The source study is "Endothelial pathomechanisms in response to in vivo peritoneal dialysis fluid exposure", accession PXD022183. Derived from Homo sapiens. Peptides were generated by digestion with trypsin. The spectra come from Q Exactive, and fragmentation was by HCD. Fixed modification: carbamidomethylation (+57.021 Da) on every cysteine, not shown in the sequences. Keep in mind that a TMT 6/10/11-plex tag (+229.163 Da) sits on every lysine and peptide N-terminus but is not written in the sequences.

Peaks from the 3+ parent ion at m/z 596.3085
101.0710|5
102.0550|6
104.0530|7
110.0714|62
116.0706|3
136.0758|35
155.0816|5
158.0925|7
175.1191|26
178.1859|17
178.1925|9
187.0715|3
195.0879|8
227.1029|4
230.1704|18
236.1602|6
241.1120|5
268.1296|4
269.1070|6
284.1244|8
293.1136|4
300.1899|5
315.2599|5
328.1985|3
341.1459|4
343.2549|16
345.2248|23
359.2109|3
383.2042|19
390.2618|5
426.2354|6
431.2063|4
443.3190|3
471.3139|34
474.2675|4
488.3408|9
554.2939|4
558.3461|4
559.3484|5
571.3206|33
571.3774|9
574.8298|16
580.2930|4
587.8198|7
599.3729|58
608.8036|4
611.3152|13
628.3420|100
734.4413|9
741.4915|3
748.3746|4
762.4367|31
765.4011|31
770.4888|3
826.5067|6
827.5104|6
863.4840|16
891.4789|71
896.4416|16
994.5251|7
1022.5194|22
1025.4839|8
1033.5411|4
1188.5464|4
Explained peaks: [(101.07, "Q immonium"), (102.06, "E immonium"), (104.05, "M immonium"), (110.07, "H immonium"), (136.08, "Y immonium"), (155.08, "int(GP)"), (158.09, "y(1)-NH3"), (175.12, "y(1)"), (187.07, "int(EG)"), (195.09, "int(HG)"), (227.10, "int(PE)"), (230.17, "tag ion"), (241.11, "int(MH-CO)"), (269.11, "int(MH)"), (284.12, "int(GPE)"), (293.11, "int(YE)"), (315.26, "a(1)"), (328.20, "y(3)-NH3"), (341.15, "int(GPEG)"), (343.25, "b(1)"), (345.22, "y(3)"), (383.20, "y(7)++"), (443.32, "a(2)"), (471.31, "b(2)"), (474.27, "y(4)"), (554.29, "y(5)-NH3"), (571.32, "y(5)"), (571.38, "a(3)"), (580.29, "b(7)++"), (599.37, "b(3)"), (608.80, "b(8)++"), (611.32, "y(6)-NH3"), (628.34, "y(6)"), (734.44, "a(4)"), (748.37, "y(7)-NH3"), (762.44, "b(4)"), (765.40, "y(7)"), (863.48, "a(5)"), (891.48, "b(5)"), (896.44, "y(8)"), (994.53, "a(6)"), (1022.52, "b(6)"), (1025.48, "y(9)"), (1188.55, "y(10)")]
Best candidate: LQQYEMHGPEGLR, high
Precursor error: +0.1 ppm
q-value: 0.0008
Cleavage: one end was not made by the enzyme